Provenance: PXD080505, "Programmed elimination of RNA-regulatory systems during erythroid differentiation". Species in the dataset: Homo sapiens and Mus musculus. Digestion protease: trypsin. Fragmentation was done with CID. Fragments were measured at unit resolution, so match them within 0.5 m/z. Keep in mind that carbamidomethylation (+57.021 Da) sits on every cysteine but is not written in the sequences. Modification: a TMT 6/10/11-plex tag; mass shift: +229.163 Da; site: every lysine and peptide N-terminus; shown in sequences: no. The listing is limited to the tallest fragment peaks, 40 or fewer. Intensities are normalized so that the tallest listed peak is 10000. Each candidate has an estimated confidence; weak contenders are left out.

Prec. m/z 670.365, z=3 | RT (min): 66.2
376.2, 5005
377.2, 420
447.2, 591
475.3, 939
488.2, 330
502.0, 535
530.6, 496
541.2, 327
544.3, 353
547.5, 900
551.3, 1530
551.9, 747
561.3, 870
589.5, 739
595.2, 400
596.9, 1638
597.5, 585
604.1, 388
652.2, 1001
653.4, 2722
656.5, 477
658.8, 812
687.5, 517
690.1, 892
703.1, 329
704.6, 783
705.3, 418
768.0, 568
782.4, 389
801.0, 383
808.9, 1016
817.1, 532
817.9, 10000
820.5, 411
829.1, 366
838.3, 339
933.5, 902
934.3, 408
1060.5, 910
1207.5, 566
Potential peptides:
* YSPDQLCVLDNVK: 99%
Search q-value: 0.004
Species: Mus musculus
Measured neutral mass: 2008.073 Da
Order not fixed by the main ion series: S2-Q5
Identified fragments: y1 (376.2), y1 isotope (377.2), y2 (475.3), b7^2+ (547.5), y3 (589.5), b8^2+ (596.9), b9^2+ (653.4), y4-NH3 (687.5), y4 (704.6), b11^2+ (768.0), y12^2+ (808.9), b12^2+ (817.9), b5 (820.5), b6 (933.5), b6 isotope (934.3)